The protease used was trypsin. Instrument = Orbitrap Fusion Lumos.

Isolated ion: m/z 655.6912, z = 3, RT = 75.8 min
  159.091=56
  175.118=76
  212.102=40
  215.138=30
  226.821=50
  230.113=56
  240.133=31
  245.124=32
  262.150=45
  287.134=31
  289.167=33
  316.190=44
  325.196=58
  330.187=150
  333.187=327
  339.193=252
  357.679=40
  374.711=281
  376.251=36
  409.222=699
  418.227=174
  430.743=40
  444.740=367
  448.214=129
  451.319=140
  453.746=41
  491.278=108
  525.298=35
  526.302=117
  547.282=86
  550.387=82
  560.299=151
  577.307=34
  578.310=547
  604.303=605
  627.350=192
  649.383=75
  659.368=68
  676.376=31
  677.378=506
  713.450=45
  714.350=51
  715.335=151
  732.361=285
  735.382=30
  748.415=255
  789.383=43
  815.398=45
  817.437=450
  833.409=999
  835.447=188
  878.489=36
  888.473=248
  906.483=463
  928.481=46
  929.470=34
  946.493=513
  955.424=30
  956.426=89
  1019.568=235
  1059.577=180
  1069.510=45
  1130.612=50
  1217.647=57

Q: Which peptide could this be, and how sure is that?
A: [+304.2071]-ADSVASALITQGVDASR (confident)

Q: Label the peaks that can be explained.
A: {"y1": 175.118, "internal-TQ-H2O": 212.102, "internal-IT": 215.138, "internal-TQ": 230.113, "y2-NH3": 245.124, "y2": 262.150, "internal-TQG": 287.134, "y3": 333.187, "y7-H2O++": 357.679, "b1": 376.251, "y4": 448.214, "b2": 491.278, "y5": 547.282, "b3-H2O": 560.299, "b3": 578.310, "y6": 604.303, "a4": 649.383, "b4-H2O": 659.368, "b4": 677.378, "y7-H2O": 714.350, "y7-NH3": 715.335, "y7": 732.361, "b5": 748.415, "y8-H2O": 815.398, "b6-H2O": 817.437, "y8": 833.409, "b6": 835.447, "a7": 878.489, "b7-H2O": 888.473, "b7": 906.483, "y9-H2O": 928.481, "y9-NH3": 929.470, "y9": 946.493, "b8": 1019.568, "y10": 1059.577, "y11": 1130.612, "y12": 1217.647}

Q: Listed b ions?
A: b1, b2, b3, b4, b5, b6, b7 and b8.

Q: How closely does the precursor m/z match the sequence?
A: From the calculated m/z, 655.6906, an error of +0.9 ppm follows.

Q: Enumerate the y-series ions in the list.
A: y1, y2, y3, y4, y5, y6, y7, y8, y9, y10, y11 and y12.

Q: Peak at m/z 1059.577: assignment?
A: The peak at m/z 1059.577 comes from y10, that is, the last 10 residues (LITQGVDASR), charge 1+.